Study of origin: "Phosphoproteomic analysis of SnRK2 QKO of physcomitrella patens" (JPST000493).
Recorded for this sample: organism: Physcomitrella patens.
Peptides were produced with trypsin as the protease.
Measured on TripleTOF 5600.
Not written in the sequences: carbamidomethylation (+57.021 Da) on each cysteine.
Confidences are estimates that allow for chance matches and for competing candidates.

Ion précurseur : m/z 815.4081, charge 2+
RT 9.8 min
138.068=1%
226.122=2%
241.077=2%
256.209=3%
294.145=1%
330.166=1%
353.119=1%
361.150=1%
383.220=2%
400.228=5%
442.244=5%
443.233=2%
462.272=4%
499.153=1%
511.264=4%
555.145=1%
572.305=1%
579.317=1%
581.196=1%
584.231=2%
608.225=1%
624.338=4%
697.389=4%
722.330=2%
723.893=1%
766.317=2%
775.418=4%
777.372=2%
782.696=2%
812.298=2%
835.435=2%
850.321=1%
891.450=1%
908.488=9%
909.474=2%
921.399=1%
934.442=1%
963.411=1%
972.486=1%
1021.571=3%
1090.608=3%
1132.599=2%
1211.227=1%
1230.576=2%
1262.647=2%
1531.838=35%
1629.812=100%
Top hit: LRGDS[Phospho]LPNPSIPQR, 0.90
Mods: phosphorylation on S5
Formula: C66H113N22O24P
Matched intensity: 20%
Bonds covered: 5 of 13
Measured neutral mass: 1628.802 Da
Stretches of unproven order: L1-D4, P7-N8, P9-I11, P12-R14
Matched peaks:
138.068=1% [n/a]
226.122=2% [n/a]
241.077=2% [n/a]
256.209=3% [n/a]
294.145=1% [n/a]
330.166=1% [n/a]
353.119=1% [n/a]
361.150=1% [n/a]
383.220=2% [n/a]
400.228=5% [y3+]
442.244=5% [b4+]
443.233=2% [n/a]
462.272=4% [n/a]
499.153=1% [n/a]
511.264=4% [b5-H3PO4+]
555.145=1% [n/a]
572.305=1% [n/a]
579.317=1% [n/a]
581.196=1% [n/a]
584.231=2% [n/a]
608.225=1% [n/a]
624.338=4% [b6-H3PO4+]
697.389=4% [y6+]
722.330=2% [n/a]
723.893=1% [n/a]
766.317=2% [n/a]
775.418=4% [n/a]
777.372=2% [n/a]
782.696=2% [n/a]
812.298=2% [n/a]
835.435=2% [b8-H3PO4+]
850.321=1% [n/a]
891.450=1% [y8-NH3+]
908.488=9% [y8+]
909.474=2% [n/a]
921.399=1% [n/a]
934.442=1% [n/a]
963.411=1% [n/a]
972.486=1% [n/a]
1021.571=3% [y9+]
1090.608=3% [y10-H3PO4+]
1132.599=2% [b11-H3PO4+]
1211.227=1% [n/a]
1230.576=2% [b11+]
1262.647=2% [y12-H3PO4+]
1531.838=35% [n/a]
1629.812=100% [n/a]